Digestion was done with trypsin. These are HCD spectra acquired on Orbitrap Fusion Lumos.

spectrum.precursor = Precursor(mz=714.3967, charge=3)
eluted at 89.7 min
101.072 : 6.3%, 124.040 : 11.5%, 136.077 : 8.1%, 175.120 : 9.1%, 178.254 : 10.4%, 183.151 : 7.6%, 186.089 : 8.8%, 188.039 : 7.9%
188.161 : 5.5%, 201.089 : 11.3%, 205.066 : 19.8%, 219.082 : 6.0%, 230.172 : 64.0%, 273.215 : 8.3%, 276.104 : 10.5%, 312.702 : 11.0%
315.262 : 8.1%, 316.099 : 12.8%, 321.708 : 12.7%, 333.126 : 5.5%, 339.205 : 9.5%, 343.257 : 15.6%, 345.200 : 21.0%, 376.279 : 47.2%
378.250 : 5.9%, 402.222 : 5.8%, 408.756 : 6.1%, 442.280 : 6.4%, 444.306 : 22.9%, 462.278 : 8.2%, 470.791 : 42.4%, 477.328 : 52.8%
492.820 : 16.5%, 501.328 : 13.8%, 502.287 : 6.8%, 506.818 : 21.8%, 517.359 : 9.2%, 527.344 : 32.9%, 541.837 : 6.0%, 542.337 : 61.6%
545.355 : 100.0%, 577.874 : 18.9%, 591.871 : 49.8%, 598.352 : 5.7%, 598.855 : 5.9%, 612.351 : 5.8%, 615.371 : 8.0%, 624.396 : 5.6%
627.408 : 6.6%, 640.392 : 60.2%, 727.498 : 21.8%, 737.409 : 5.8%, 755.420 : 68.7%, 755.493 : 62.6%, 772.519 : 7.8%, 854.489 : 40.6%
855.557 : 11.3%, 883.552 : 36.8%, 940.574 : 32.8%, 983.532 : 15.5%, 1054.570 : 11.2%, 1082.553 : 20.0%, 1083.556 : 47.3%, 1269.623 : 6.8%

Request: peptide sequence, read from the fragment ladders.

Precursor m/z 714.3967, charge 3+, neutral mass 2140.168 Da.

y ions, from the C-terminus, starting at water plus a proton (19.018):
y1 376.279: +357.261 = K(+229.16)
y2 477.328: +101.049 = T
y3 640.392: +163.064 = Y
y4 755.420: +115.028 = D
y5 854.489: +99.069 = V
y6 983.532: +129.043 = E
y7 1054.570: +71.038 = A
Remaining mass between the last y ion and MH+: 1086.61 = a stretch that the mass alone does not identify

Start at 1.007 (a proton) and follow the b series from the N-terminus:
b1 343.257: +342.250 = L/I with the terminal +229.16
b2 444.306: +101.049 = T
b3 545.355: +101.049 = T
b5 755.493: +210.138 = tentatively L/I + P, order unknown
b6 883.552: +128.059 = Q
b7 940.574: +57.022 = G

Given the precursor mass, the b ion at 940.574 and the y ion at 1054.570 break bonds that are 147.04 apart: M(+15.99)

Combined: (+229.16)-LTT<210.138>QGM(+15.99)AEVDYTK(+229.16). These steps give only the mass of each gap. I and L are not distinguished.

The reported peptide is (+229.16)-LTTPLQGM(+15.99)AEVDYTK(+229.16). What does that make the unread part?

PL accounts for the 210.138 gap (calc. 210.137).
Whole peptide: calculated 2140.149 Da, measured 2140.168.

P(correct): 0.99
Fragment ions: {"545.355": "b3", "755.420": "y4", "230.172": "tag ion", "755.493": "b5", "640.392": "y3", "477.328": "y2", "376.279": "y1", "854.489": "y5", "883.552": "b6", "527.344": "b3-H2O", "940.574": "b7", "444.306": "b2", "727.498": "a5", "205.066": "int GM(+15.99)", "343.257": "b1", "983.532": "y6", "855.557": "a6", "201.089": "int AE", "1054.570": "y7", "276.104": "int GM(+15.99)A", "339.205": "int PLQ", "517.359": "a3", "186.089": "int QG", "315.262": "a1", "136.077": "imm(Y)", "101.072": "imm(Q)", "219.082": "int M(+15.99)A", "737.409": "y4-H2O", "624.396": "b4-H2O", "333.126": "int QGM(+15.99)"}